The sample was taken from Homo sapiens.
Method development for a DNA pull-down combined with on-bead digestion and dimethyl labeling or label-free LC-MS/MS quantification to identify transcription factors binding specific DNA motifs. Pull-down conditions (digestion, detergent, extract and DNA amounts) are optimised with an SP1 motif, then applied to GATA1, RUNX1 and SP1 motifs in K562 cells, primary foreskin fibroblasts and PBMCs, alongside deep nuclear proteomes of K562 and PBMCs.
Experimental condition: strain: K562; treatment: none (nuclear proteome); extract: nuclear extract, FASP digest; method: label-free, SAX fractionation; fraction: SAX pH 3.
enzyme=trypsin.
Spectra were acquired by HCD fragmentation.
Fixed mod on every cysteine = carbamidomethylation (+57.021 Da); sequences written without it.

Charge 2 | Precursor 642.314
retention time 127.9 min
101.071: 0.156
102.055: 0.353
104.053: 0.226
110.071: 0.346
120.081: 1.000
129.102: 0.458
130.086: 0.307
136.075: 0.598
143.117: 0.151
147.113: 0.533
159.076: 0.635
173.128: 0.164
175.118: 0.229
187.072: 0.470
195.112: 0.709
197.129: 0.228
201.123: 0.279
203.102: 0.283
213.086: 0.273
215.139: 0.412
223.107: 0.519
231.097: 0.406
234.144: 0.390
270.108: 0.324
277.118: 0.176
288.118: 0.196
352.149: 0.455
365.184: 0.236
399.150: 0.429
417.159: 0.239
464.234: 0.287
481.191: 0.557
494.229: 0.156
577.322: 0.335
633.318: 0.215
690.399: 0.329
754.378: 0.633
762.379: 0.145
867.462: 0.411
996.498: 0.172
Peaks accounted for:
102.055: Imm-E
104.053: Imm-M
120.081: Imm-F
129.102: y1-H2O
130.086: y1-NH3
147.113: y1
159.076: a2
187.072: b2
203.102: TE-CO internal
213.086: TE-H2O internal
231.097: TE internal
234.144: y2
270.108: b3-H2O
277.118: FE internal
288.118: b3
365.184: y3
399.150: b4-H2O
417.159: b4
494.229: y4
754.378: y6
867.462: y7
996.498: y8
Interpretation: DATEIIFEMSK
ID confidence: 99%
Elemental formula: C56H90N12O20S; Theoretical neutral mass: 1282.6115 Da; Matched intensity: 58%; Source protein: Cyclin-D-binding Myb-like transcription factor 1 (DMTF1, Q9Y222); Protein positions: 179-189; Measured neutral mass: 1282.613 Da